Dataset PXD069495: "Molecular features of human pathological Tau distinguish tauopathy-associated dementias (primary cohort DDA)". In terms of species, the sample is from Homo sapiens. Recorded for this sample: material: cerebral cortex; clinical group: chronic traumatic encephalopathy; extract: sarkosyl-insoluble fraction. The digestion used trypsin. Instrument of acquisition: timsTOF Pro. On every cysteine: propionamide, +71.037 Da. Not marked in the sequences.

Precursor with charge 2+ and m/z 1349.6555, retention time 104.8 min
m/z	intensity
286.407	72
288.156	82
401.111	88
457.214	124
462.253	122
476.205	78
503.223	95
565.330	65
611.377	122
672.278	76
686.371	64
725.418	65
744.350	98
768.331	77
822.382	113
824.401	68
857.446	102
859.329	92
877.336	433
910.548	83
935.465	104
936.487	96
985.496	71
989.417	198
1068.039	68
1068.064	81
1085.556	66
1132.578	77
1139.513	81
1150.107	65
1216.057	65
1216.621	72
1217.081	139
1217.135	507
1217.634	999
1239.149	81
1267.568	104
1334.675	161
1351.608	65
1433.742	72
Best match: ECDGLTDALLYVIQSALGSSEIDSK, probability 90%
Modified residues: only the fixed ones
Calculated monoisotopic mass: 2697.3055 Da
Share of listed intensity explained: 16%
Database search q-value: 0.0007
Source protein: Catenin delta-2 (CTNND2, Q9UQB3)
Location: 735-759
Protein's organism: Homo sapiens
Precursor neutral mass: 2697.296 Da
Residues whose order the peaks leave open: E1-L9, L10-Y11, I13-A16, G18-E21, I22-K25
Fragment matches: 989.417: b9 | 1334.675: y13 | 462.253: y4 | 822.382: y8 | 935.465: y9 | 401.111: b3-H2O | 1433.742: y14